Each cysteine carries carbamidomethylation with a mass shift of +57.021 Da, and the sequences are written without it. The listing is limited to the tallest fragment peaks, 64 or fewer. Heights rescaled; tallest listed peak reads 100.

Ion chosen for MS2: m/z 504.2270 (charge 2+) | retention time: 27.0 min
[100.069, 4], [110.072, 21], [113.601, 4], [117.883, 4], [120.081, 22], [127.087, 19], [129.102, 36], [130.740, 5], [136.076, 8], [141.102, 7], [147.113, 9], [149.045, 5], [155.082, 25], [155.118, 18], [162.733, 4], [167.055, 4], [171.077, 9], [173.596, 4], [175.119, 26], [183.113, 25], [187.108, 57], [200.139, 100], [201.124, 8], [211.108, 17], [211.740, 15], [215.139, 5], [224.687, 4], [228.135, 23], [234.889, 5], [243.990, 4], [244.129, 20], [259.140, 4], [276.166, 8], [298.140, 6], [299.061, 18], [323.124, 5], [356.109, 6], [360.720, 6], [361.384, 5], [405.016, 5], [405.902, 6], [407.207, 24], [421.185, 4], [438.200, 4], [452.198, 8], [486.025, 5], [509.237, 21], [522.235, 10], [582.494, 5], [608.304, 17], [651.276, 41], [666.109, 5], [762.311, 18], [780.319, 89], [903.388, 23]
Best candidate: NLEEDMTR (high, 99%)
Mods: none
Monoisotopic mass: 1006.4390 Da
Precursor error: +0.5 ppm
Explained intensity: 42%
Species: Homo sapiens
Measured neutral mass: 1006.439 Da
Order taken from the database: N1-L2
Peak annotations: 200.139 [a2], 780.319 [y6], 651.276 [y5], 175.119 [y1], 407.207 [y3], 228.135 [b2], 762.311 [y6-18], 211.108 [b2-17], 522.235 [y4], 276.166 [y2], 259.140 [y2-17], 438.200 [y7-18^2+]

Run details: The sample analysed here came from Homo sapiens. Sample conditions: material: brain microvessels; extract: tryptic peptides (FASP). Peptides were generated by digestion with trypsin. Spectra were acquired by HCD fragmentation; the instrument was Q Exactive HF.